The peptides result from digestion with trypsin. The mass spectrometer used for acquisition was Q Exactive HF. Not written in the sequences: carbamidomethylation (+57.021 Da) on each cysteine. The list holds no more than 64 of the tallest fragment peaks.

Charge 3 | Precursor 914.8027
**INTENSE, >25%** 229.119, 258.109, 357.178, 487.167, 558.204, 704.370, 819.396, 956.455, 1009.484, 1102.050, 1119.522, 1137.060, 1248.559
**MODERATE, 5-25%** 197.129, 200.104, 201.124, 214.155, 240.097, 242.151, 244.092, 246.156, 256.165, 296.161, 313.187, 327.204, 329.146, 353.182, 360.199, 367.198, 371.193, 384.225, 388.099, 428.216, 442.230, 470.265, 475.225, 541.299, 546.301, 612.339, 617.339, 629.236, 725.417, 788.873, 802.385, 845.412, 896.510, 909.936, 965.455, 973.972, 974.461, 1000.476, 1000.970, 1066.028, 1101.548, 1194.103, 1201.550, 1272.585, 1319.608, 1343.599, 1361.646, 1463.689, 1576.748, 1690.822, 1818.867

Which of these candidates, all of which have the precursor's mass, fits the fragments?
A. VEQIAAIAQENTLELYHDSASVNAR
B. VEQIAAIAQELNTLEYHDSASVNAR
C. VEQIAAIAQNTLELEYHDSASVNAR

Answer: B, VEQIAAIAQELNTLEYHDSASVNAR. Matched b and y ions per candidate: 23 for A, 26 for B and 24 for C.

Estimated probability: 99%
Ion assignments:
ion	m/z
y2	246.156
y3	360.199
y5	546.301
y6	617.339
y7	704.370
y8	819.396
y9	956.455
y10	1119.522
y11	1248.559
y12	1361.646
y14	1576.748
y14^2	788.873
y15^2	845.412
y16	1818.867
y16^2	909.936
y17^2	973.972
y18^2	1009.484
y19^2	1066.028
y20^2	1101.548
y21^2	1137.060
b2	229.119
b3	357.178
b4	470.265
b5	541.299
b6	612.339
b7	725.417
y17-17^2	965.455
y18-18^2	1000.476
y18-17^2	1000.970
a2	201.124
AQ internal	200.104
QI-28 internal	214.155
EQ-18 internal	240.097
QI internal	242.151
IAA internal	256.165
EQ internal	258.109
QIA internal	313.187
AAIA internal	327.204
AQE internal	329.146
EQI-18 internal	353.182
EQI internal	371.193
QIAA internal	384.225
EQIA internal	442.230
y20^2 isotope	1102.050